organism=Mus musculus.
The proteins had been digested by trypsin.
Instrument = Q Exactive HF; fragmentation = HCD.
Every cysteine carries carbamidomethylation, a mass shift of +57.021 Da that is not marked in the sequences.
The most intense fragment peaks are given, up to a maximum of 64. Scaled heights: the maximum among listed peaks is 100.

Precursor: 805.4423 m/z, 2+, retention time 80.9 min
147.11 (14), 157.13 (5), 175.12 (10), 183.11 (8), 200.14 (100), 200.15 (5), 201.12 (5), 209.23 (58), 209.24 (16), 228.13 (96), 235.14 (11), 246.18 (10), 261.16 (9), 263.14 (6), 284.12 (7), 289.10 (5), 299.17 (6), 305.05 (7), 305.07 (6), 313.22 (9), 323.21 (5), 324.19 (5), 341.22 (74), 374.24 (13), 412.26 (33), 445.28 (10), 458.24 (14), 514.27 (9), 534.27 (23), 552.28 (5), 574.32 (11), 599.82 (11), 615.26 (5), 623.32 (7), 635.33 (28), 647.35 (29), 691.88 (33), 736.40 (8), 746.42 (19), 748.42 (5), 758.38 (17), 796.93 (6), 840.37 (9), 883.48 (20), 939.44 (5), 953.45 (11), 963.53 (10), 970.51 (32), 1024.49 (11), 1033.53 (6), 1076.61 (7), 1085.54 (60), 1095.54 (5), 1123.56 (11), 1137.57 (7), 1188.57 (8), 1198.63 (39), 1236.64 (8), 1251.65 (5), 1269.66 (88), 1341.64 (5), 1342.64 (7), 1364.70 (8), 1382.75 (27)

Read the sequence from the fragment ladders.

The neutral mass of the precursor (m/z 805.4423, 2+) is 1608.870 Da.

Beginning at water plus a proton (19.018), read the y ions from the C-terminus:
y1 147.11: +128.09 = K
y2 246.18: +99.07 = V
y ion 374.24: +128.06 = possibly Q, or A + G
y ion 534.27: +160.03 = C(+57.02)
y ion 647.35: +113.08 = L/I
y ion 746.42: +99.07 = V
y ion 883.48: +137.06 = H
y ion 970.51: +87.03 = S
y ion 1085.54: +115.03 = D
y ion 1198.63: +113.09 = L/I
y ion 1269.66: +71.03 = A
y ion 1382.75: +113.09 = L/I
Beyond the last y ion, up to the whole peptide (MH+): 227.13 = possibly A + R, or L/I + N, or Q + V

b-ion series, N-terminus onward, starting at 1.007 (a proton):
b2 228.13: +227.12 = possibly A + R, or L/I + N, or Q + V
b3 341.22: +113.09 = L/I
b4 412.26: +71.04 = A
b ion 963.53: +551.27 = an unresolved gap
b ion 1076.61: +113.08 = L/I
b ion 1236.64: +160.03 = C(+57.02)
b ion 1364.70: +128.06 = possibly Q, or A + G
MH+ - H2O - last b ion: 227.17 = possibly K + V

What the steps support is [227.12 Da]LALDSHVLC[128.06 Da]VK; they leave the rest open. L stands for leucine or isoleucine, which have the same mass.

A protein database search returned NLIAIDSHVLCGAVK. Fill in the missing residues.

Gap 227.12 -> NL (227.127)
Gap 128.06 -> GA (128.059)
Peptide mass: 1608.866 Da (calculated).

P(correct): 99%
Identified fragments:
- 147.11: y1
- 246.18: y2
- 374.24: y4
- 534.27: y5
- 647.35: y6
- 746.42: y7
- 883.48: y8
- 970.51: y9
- 1085.54: y10
- 1198.63: y11
- 599.82: y11^2
- 1269.66: y12
- 635.33: y12^2
- 1382.75: y13
- 691.88: y13^2
- 748.42: y14^2
- 228.13: b2
- 341.22: b3
- 412.26: b4
- 963.53: b9
- 1076.61: b10
- 1236.64: b11
- 1364.70: b13
- 1251.65: y12-H2O
- 323.21: b3-H2O
- 324.19: b3-NH3
- 200.14: a2
- 313.22: a3
- 796.93: precursor-NH3^2
- 289.10: int(CGA)